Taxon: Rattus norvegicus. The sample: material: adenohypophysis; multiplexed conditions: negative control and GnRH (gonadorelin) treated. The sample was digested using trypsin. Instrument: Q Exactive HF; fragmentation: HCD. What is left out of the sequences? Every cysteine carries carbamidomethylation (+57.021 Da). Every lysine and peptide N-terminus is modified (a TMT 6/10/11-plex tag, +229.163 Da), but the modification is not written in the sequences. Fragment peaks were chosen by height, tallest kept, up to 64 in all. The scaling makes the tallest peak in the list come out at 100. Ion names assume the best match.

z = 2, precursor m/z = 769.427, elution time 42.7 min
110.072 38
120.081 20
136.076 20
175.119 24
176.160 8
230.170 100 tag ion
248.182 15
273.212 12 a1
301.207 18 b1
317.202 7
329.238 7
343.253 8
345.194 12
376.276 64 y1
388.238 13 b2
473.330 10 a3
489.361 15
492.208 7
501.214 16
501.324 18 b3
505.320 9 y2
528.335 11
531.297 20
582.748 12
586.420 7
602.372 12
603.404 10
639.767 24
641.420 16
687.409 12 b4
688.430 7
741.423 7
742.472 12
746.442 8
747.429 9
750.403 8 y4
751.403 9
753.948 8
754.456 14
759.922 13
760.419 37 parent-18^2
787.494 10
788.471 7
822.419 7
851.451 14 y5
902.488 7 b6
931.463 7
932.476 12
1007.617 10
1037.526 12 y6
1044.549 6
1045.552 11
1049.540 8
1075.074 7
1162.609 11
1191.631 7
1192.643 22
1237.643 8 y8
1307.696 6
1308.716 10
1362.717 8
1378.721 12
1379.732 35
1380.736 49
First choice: ASLWTNMEK, probability 0.99
Mods: only the fixed ones
Molecular formula: C63[13C]8H114N14[15N]2O19S
Calculated mass: 1536.8376 Da
Explained intensity: 35%
Bond coverage: 8 of 8
Residues the ladder does not order: none